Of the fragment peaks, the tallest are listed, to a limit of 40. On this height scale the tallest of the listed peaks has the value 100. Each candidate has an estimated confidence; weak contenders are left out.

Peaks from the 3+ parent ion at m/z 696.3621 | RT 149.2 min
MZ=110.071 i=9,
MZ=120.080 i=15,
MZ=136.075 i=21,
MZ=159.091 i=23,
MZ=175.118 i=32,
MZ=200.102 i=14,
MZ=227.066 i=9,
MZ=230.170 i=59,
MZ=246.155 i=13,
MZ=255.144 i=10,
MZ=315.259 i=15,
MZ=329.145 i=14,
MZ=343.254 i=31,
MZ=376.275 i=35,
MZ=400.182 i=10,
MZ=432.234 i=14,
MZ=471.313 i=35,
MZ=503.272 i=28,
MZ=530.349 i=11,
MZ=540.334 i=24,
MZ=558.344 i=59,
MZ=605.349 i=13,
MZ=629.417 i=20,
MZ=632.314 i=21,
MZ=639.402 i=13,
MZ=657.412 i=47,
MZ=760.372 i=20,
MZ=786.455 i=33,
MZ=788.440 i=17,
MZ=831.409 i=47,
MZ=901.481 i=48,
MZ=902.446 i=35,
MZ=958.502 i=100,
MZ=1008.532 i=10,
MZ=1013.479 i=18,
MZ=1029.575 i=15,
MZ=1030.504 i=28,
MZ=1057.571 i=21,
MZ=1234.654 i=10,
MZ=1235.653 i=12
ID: [TMT6plex]-LQSVEDGVQAAQEAWAR - 99%
Molecular formula: C87[13C]4H144N25[15N]O30 | Monoisotopic mass: 2086.0646 Da | Mass error: -0.1 ppm | Explained intensity: 84% | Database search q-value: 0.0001 | Observed mass: 2086.064 Da
What each peak is: imm. W 159.091; y1 175.118; internal-QA 200.102; cleaved tag 230.170; y2 246.155; a1 315.259; internal-AQE 329.145; b1 343.254; internal-DGVQ 400.182; y3 432.234; b2 471.313; y4 503.272; a3 530.349; b3-H2O 540.334; b3 558.344; a4 629.417; y5 632.314; b4-H2O 639.402; b4 657.412; y6 760.372; b5 786.455; y7 831.409; b6 901.481; y8 902.446; b7 958.502; y9-NH3 1013.479; a8 1029.575; y9 1030.504; b8 1057.571

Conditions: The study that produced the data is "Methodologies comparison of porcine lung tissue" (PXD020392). The sample analysed here came from Sus scrofa domesticus. Sample details: material: lung tissue; tmt mix: control and hydrogen sulfide inhalation lung samples; fraction: fraction 4. Protein cleavage by trypsin. The mass spectrometer used was Orbitrap Fusion Lumos, with HCD as the fragmentation method.